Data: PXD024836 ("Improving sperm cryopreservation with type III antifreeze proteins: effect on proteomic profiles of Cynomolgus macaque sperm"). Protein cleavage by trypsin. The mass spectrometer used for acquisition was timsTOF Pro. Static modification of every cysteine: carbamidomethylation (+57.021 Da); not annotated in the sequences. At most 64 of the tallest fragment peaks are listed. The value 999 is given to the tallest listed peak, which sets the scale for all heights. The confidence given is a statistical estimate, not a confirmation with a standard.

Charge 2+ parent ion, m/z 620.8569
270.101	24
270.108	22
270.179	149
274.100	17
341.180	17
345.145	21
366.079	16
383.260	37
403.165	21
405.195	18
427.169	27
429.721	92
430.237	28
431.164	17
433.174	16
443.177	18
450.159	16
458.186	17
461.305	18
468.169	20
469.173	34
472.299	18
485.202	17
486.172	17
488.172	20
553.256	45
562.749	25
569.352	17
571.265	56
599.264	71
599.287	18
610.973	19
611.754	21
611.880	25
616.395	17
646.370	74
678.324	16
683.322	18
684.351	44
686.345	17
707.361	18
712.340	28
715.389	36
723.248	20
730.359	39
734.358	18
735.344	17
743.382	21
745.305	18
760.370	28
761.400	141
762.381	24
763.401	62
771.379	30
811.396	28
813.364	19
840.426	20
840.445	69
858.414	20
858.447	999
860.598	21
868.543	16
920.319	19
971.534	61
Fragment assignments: 270.108 -> int PN[Deamidated]G, 270.179 -> b3+, 274.100 -> int GES, 383.260 -> b4+, 429.721 -> y8++, 599.264 -> int PN[Deamidated]GESL, 646.370 -> y6+, 743.382 -> y7-H2O+, 761.400 -> y7+, 763.401 -> b8-H2O+, 840.445 -> y8-H2O+, 858.447 -> y8+, 971.534 -> y9+
Peptide matches: {"GVLIPN[Deamidated]GESLLK": 0.75}